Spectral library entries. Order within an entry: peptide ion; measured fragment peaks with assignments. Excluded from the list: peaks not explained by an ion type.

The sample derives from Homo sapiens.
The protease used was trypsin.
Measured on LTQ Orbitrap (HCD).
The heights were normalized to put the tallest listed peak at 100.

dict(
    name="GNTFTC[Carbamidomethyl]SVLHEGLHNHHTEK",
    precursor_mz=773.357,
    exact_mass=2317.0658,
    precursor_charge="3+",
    productMz=[110.071, 120.080, 129.102, 172.072, 255.109, 273.120, 377.201, 402.173, 536.767, 601.286, 669.818, 716.344, 726.358, 767.350, 775.892, 819.406, 890.407, 899.428, 902.429, 941.444, 949.948, 963.423, 1014.483, 1014.981, 1023.483, 1065.507, 1072.523, 1074.003, 1159.532, 1201.572],
    int=[7, 12, 9, 12, 14, 21, 9, 6, 7, 9, 8, 8, 14, 11, 9, 18, 8, 42, 13, 22, 100, 8, 9, 15, 36, 6, 9, 14, 9, 9],
    ion=["imm H", "imm F", "y(1)-H2O", "b(2)", "b(3)-H2O", "b(3)", "y(3)", "b(4)-H2O", "y(9)++", "y(10)++", "y(11)++", "y(18)+++", "y(12)++", "precursor-H2O+++", "y(13)++", "y(14)++", "y(15)-H2O++", "y(15)++", "y(7)", "y(16)-NH3++", "y(16)++", "b(9)-NH3", "y(17)-H2O++", "y(17)-NH3++", "y(17)++", "y(18)-NH3++", "y(9)", "y(18)++", "precursor++", "y(10)"]
)
Confidence: 0.90